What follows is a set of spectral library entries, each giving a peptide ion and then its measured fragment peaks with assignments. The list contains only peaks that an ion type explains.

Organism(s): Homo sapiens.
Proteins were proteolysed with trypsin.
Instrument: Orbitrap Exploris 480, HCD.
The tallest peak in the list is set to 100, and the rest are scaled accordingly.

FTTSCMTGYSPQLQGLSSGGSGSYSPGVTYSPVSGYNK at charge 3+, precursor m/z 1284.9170
<120.081, 8> (immonium F)
<129.102, 6> (y1-H2O+)
<136.076, 14> (immonium Y)
<147.113, 5> (y1+)
<155.082, 16> (int PG)
<185.092, 5> (int SP)
<226.119, 15> (int PQ)
<242.113, 6> (int SPG)
<254.150, 10> (int PGV)
<261.156, 16> (y2+)
<332.161, 6> (b3-H2O+)
<339.203, 7> (int PQL)
<341.182, 5> (int SPGV)
<355.199, 6> (int PGVT)
<424.222, 7> (y3+)
<426.236, 6> (int SPQL)
<467.260, 12> (int PQLQ)
<481.240, 19> (y4+)
<522.196, 6> (b5-H2O+)
<568.271, 41> (y5+)
<637.368, 6> (int PQLQGL)
<684.842, 30> (y13++)
<728.366, 6> (y14++)
<747.375, 9> (y7-NH3+)
<764.393, 88> (y7+)
<851.425, 59> (y8+)
<974.374, 10> (b9-H2O+)
<992.388, 9> (b9+)
<1014.488, 29> (y9+)
<1061.399, 12> (b10-H2O+)
<1079.423, 10> (b10+)
<1097.523, 9> (y10-H2O+)
<1115.535, 76> (y10+)
<1214.608, 8> (y11+)
<1271.611, 20> (y12+)
<1350.667, 5> (y13-H2O+)
<1368.680, 100> (y13+)
<1387.667, 5> (y28++)
<1389.621, 8> (a13+)
<1417.620, 5> (b13+)
<1455.708, 36> (y14+)
<1618.762, 9> (y15+)
<1762.820, 7> (y17+)
Certainty: very strong

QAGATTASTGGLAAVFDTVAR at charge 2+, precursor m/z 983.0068
<120.081, 10> (immonium F)
<172.108, 12> (a2+)
<175.120, 30> (y1+)
<200.103, 22> (b2+)
<257.125, 14> (b3+)
<310.150, 11> (b4-H2O+)
<311.133, 18> (b4-NH3+)
<328.159, 9> (b4+)
<411.195, 11> (b5-H2O+)
<412.184, 13> (b5-NH3+)
<446.273, 37> (y4+)
<512.244, 10> (b6-H2O+)
<530.260, 15> (b6+)
<583.280, 10> (b7-H2O+)
<708.368, 26> (y6+)
<807.435, 25> (y7+)
<878.474, 33> (y8+)
<949.510, 41> (y9+)
<973.997, 28> (p-H2O++)
<974.505, 41> (p-H2O++ M+1)
<1119.612, 28> (y11+)
<1176.639, 73> (y12+)
<1277.686, 55> (y13+)
<1364.720, 100> (y14+)
<1435.755, 63> (y15+)
<1536.798, 43> (y16+)
<1637.855, 32> (y17+)
Certainty: very strong

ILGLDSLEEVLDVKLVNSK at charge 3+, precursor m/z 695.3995
<129.102, 27> (y1-H2O+)
<147.113, 10> (y1+)
<199.180, 100> (a2+)
<227.175, 35> (b2+)
<284.197, 26> (b3+)
<348.187, 24> (y3+)
<447.257, 15> (y4+)
<678.373, 13> (y12-NH3++)
<844.460, 20> (y15++)
<902.531, 24> (y8+)
<929.512, 26> (y17++)
<1015.609, 39> (y9+)
<1114.688, 21> (y10+)
<1243.717, 20> (y11+)
<1372.767, 25> (y12+)
Certainty: very strong

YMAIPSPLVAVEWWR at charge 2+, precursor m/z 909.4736
<136.076, 13> (immonium Y)
<175.119, 6> (y1+)
<267.116, 21> (a2+)
<295.111, 49> (b2+)
<366.148, 57> (b3+)
<547.278, 5> (y3+)
<846.428, 11> (y6+)
<945.495, 9> (y7+)
<1155.632, 10> (y9+)
<1339.716, 100> (y11+)
Certainty: very strong